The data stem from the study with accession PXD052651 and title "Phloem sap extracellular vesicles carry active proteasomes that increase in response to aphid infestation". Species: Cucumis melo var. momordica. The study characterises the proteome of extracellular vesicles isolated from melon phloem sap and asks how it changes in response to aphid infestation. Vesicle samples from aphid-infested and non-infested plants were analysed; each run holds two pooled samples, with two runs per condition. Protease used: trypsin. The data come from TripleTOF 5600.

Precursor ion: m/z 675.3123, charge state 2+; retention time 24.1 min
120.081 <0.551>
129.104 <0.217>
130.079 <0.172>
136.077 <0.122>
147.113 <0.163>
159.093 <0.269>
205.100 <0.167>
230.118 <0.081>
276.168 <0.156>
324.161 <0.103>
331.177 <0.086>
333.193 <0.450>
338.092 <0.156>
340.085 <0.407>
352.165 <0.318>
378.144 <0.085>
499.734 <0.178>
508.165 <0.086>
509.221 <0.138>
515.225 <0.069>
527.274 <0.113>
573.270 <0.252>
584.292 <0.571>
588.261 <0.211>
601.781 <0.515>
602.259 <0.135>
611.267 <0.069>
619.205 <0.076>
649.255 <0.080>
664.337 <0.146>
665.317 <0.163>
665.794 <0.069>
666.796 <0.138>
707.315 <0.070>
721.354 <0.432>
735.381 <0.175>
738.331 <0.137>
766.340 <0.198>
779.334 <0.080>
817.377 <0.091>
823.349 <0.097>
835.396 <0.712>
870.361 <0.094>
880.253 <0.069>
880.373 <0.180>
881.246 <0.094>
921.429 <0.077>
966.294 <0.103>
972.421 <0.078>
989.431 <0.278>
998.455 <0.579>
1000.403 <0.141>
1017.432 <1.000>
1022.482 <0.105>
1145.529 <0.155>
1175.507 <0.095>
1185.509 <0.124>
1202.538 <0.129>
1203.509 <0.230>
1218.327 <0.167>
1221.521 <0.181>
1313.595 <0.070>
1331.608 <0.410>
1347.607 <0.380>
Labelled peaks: y1 +K = 147.113; y2 +W = 333.193; y4 +GH = 527.274; y5 +G = 584.292; y6 +H = 721.354; y7 +N = 835.396; y8 +Y = 998.455; y8²⁺ = 499.734; y9 +F = 1145.529; y9²⁺ = 573.270; y10 +G = 1202.538; y10²⁺ = 601.781; b2 +FG = 205.100; b3 +F = 352.165; b4 +Y = 515.225; b6 +NH = 766.340; b7 +G = 823.349; b8 +G = 880.373; b9 +H = 1017.432; b9²⁺ = 509.221; b10 +W = 1203.509; b10²⁺ = 602.259; y1-H2O = 129.104; b5-H2O = 611.267; b9-NH3 = 1000.403; b10-H2O = 1185.509; a6 = 738.331; precursor-NH3²⁺ = 666.796; F immonium = 120.081; Y immonium = 136.077; W immonium = 159.093
First choice: FGFYNHGGHWK
Chance of being right: 99%
Calculated monoisotopic mass: 1348.6101 Da | Precursor mass error: -0.1 ppm | Matched intensity: 65% | Backbone bonds with an ion: 10 of 10 | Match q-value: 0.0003 | Order taken from the database: none